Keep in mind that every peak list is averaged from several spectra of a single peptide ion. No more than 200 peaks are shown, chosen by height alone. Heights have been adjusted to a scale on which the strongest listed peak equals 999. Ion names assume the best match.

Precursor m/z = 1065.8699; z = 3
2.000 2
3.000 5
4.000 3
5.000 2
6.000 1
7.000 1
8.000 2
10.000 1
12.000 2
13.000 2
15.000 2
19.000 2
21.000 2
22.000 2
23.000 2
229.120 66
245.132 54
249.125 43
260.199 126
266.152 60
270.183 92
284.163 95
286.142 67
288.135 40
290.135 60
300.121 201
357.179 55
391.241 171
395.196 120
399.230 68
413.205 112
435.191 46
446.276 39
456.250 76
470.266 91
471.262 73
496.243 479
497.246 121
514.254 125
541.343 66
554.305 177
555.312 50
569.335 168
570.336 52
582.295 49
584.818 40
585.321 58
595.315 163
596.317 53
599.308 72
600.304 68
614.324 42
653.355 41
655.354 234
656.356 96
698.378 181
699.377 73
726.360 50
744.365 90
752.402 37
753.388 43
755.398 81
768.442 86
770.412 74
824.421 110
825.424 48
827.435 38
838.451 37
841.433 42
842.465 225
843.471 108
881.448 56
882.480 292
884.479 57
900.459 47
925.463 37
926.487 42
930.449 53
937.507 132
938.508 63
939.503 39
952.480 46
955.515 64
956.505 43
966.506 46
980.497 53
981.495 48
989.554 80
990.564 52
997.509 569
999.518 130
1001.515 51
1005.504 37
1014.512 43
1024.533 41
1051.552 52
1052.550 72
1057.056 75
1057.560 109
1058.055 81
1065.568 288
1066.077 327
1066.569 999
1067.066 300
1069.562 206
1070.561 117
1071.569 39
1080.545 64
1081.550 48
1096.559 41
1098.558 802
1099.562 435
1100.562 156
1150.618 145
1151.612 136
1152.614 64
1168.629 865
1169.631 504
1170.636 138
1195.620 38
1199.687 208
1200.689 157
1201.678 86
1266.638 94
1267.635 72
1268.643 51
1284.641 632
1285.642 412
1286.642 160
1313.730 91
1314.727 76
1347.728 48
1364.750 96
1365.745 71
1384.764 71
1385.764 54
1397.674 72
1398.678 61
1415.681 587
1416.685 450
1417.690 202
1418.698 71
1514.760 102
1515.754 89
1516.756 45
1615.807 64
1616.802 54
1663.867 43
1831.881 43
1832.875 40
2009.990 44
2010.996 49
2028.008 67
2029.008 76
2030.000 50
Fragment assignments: int(VE) 229.120, int(ML) 245.132, y2 260.199, int(PVS-H2O) 266.152, b3 270.183, int(PVS) 284.163, int(VEG) 286.142, int(WT) 288.135, int(GLEG) 357.179, y3 391.241, b4 399.230, int(PVSE) 413.205, b5 456.250, int(PVSET) 514.254, a6 541.343, y4 554.305, y4 13C 555.312, b6 569.335, b6 13C 570.336, y5 655.354, y5 13C 656.356, b7 698.378, b7 13C 699.377, b8 755.398, y6 768.442, b9-H2O 824.421, b9-H2O 13C 825.424, y7 882.480, b10-H2O 937.507, b10-H2O 13C 938.508, b10-H2O 13C2 939.503, b10 955.515, b10 13C 956.505, y8 997.509, y17-H2O^2+ 1005.504, y17^2+ 1014.512, b11-H2O 1051.552, b11 1069.562, b11 13C 1070.561, b11 13C2 1071.569, y9-H2O 1080.545, y9-H2O 13C 1081.550, y9 1098.558, y9 13C 1099.562, y9 13C2 1100.562, b12-H2O 1150.618, b12-H2O 13C 1151.612, b12-H2O 13C2 1152.614, b12 1168.629, b12 13C 1169.631, b12 13C2 1170.636, y10-H2O 1266.638, y10-H2O 13C 1267.635, y10-H2O 13C2 1268.643, y10 1284.641, y10 13C 1285.642, y10 13C2 1286.642, b14-NH3 1347.728, b14 1364.750, b14 13C 1365.745, y11-H2O 1397.674, y11-H2O 13C 1398.678, y11 1415.681, y11 13C 1416.685, y11 13C2 1417.690, y11 13C3 1418.698, y12 1514.760, y12 13C 1515.754, y12 13C2 1516.756, y13 1615.807, y13 13C 1616.802, b17-H2O 1663.867, y15 1831.881, y15 13C 1832.875, y17-H2O 2009.990, y17-H2O 13C 2010.996, y17 2028.008, y17 13C 2029.008, y17 13C2 2030.000
Candidate: AVVEGLEGSLNVPVSETVMWTN(deam)NITYMLK
Est. probability: 0.95
Also possible: none in contention
PTMs: deamidation on N22
Monoisotopic mass: 3194.5879 Da
Bonds covered: 22 of 28
Source protein: Ferrienterobactin receptor (fepA, P05825)
Species: Escherichia coli

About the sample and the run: organism=Escherichia coli. Which fragmentation method? HCD.